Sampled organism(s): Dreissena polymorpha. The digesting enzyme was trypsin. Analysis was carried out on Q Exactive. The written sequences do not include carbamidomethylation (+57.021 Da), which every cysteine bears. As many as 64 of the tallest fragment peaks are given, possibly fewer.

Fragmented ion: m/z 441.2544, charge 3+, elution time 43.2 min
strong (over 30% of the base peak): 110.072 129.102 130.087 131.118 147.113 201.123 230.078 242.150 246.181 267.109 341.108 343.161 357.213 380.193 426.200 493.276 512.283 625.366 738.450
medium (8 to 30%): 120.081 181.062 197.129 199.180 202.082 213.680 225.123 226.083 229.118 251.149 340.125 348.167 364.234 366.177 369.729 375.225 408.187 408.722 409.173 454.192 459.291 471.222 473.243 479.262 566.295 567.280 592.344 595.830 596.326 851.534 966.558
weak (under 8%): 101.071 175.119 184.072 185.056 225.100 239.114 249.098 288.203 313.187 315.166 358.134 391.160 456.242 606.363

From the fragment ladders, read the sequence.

Taking the precursor at m/z 441.2544 with its charge of 3+, we get a neutral mass of 1320.741 Da.

The y-ion series, read from the C-terminus, with a start of 19.018 (water plus a proton):
y1 147.113: +128.095 = K
y2 246.181: +99.068 = V
y3 375.225: +129.044 = E
y4 512.283: +137.058 = H
y5 625.366: +113.083 = L/I
y6 738.450: +113.084 = L/I
y7 851.534: +113.084 = L/I
y8 966.558: +115.024 = D
Interval from the last y ion to the full peptide (MH+): 355.19 = a gap, left open

b ladder as read from the N-terminus, with a proton (1.007) as the base:
b2 242.150: +241.143 = maybe L/I + Q; order not shown
b4 471.222: +229.072 = maybe D + N; order not shown

b 242.150 plus y 966.558 differs from the neutral mass plus two protons by 114.05 = N

Partial sequence: <gap 241.143>NDLLLHEVK. Read L as L or I.

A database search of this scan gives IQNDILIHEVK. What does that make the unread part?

The gap of 241.143 is IQ, calculated 241.143.
Its calculated mass is 1320.740 Da, and the precursor gives 1320.741.

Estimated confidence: 99%
Assigned peaks: imm(Q) (101.071) | imm(H) (110.072) | y1-H2O (129.102) | y1-NH3 (130.087) | y1 (147.113) | internal DI-CO (201.123) | internal ND-CO (202.082) | b2-NH3 (225.123) | internal DI (229.118) | internal ND (230.078) | internal HE-CO (239.114) | b2 (242.150) | y2 (246.181) | internal HE-H2O (249.098) | internal IH (251.149) | internal HE (267.109) | y5²⁺ (313.187) | internal NDI (343.161) | internal HEV-H2O (348.167) | y3-H2O (357.213) | internal QND (358.134) | internal LIH (364.234) | internal HEV (366.177) | y6²⁺ (369.729) | y3 (375.225) | internal IHE (380.193) | b4-NH3 (454.192) | internal NDIL (456.242) | b4 (471.222) | internal IHEV (479.262) | internal LIHE (493.276) | y4 (512.283) | b5-H2O (566.295) | b5-NH3 (567.280) | y10-H2O²⁺ (595.830) | y10-NH3²⁺ (596.326) | y5 (625.366) | y6 (738.450) | y7 (851.534) | y8 (966.558)